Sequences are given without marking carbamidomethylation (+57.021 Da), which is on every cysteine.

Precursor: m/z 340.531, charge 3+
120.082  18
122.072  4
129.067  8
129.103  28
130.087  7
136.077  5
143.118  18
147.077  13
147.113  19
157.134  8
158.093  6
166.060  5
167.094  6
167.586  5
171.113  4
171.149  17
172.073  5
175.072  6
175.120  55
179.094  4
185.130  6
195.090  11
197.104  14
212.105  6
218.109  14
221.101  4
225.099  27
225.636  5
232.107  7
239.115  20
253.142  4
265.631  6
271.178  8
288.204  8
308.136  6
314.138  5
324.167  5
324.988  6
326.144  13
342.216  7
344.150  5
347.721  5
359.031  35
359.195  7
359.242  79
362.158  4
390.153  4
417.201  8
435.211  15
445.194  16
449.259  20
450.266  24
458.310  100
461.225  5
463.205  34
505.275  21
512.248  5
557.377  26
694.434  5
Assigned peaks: 175.12 = y1 +R; 288.20 = y2 +L; 359.24 = y3 +A; 458.31 = y4 +V; 557.38 = y5 +V; 694.43 = y6 +H; 347.72 = y6^2; 239.12 = b2 +TH; 326.14 = b3 +S; 463.21 = b4 +H; 232.11 = b4^2; 158.09 = y1-NH3; 271.18 = y2-NH3; 342.22 = y3-NH3; 221.10 = b2-H2O; 308.14 = b3-H2O; 445.19 = b4-H2O; 435.21 = a4; 143.12 = int VA-CO; 157.13 = int AL-CO; 171.11 = int VA; 185.13 = int AL; 197.10 = int HS-CO; 225.10 = int HS; 324.17 = int SHV; 344.15 = int HSH-H2O; 362.16 = int HSH; 461.23 = int HSHV
Candidates, best first:
#1 THSHVVALR (0.99)
Modified residues: none | Formula: C44H74N16O12 | Cleavages seen: 7 of 8 | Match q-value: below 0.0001 | Neutral mass: 1018.571 Da | Order taken from the database: T1-H2

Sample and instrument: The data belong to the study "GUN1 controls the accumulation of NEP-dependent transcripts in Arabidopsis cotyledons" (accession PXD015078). Origin (species): Arabidopsis thaliana. Conditions of this sample: strain: Col-0; genotype: wild type; material: seedlings (cotyledons); treatment: none (no lincomycin); time: 6 days after sowing; extract: soluble protein fraction. Digest: trypsin. Instrument used: Q Exactive.